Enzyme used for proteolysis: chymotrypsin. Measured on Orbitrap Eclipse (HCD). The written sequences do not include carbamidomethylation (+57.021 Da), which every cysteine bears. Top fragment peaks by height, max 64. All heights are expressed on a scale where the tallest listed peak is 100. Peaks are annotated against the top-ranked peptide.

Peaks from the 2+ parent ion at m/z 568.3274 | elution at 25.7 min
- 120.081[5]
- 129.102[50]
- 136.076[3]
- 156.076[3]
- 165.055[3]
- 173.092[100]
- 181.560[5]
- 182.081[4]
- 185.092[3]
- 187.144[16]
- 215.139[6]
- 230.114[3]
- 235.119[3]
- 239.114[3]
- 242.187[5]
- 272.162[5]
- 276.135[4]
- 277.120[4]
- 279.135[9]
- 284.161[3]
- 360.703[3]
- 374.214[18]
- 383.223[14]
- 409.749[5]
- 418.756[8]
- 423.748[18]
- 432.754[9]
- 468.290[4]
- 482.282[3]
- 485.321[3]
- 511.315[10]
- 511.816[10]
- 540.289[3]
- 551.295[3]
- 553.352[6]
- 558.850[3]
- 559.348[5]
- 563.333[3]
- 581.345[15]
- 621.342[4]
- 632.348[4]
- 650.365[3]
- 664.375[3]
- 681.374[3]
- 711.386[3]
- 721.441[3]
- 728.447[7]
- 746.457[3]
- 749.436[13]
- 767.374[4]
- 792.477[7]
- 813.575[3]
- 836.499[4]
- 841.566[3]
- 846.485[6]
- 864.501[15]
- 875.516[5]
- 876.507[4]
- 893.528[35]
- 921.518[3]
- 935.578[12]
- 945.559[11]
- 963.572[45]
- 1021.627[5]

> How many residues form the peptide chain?
11 residues.

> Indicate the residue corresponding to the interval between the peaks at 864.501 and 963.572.
With a residue mass of 99.068, valine (V) matches the gap of 99.071.

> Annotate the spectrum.
173.092 (y2); 272.162 (y3); 921.518 (y9); 215.139 (b2); 581.345 (b5); 383.223 (b7(2+)); 864.501 (b8); 432.754 (b8(2+)); 963.572 (b9); 482.282 (b9(2+)); 563.333 (b5-H2O); 374.214 (b7-H2O(2+)); 846.485 (b8-H2O); 423.748 (b8-H2O(2+)); 945.559 (b9-H2O); 187.144 (a2); 553.352 (a5); 836.499 (a8); 935.578 (a9); 185.092 (PS internal); 235.119 (HP internal); 239.114 (TH internal); 242.187 (LK internal); 284.161 (PSV internal)

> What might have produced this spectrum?
TLKTHPSVVPG [0.99]

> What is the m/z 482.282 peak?
The peak at m/z 482.282 comes from b9(2+), that is, the first 9 residues (TLKTHPSVV), charge 2+.

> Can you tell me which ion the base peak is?
m/z 173.092 is labelled y2, which refers to the last 2 residues (PG), charge 1+.

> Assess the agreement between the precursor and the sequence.
The theoretical m/z is 568.3271, which gives an error of +0.5 ppm.

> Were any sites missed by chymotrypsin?
Missed sites: 1, after L2.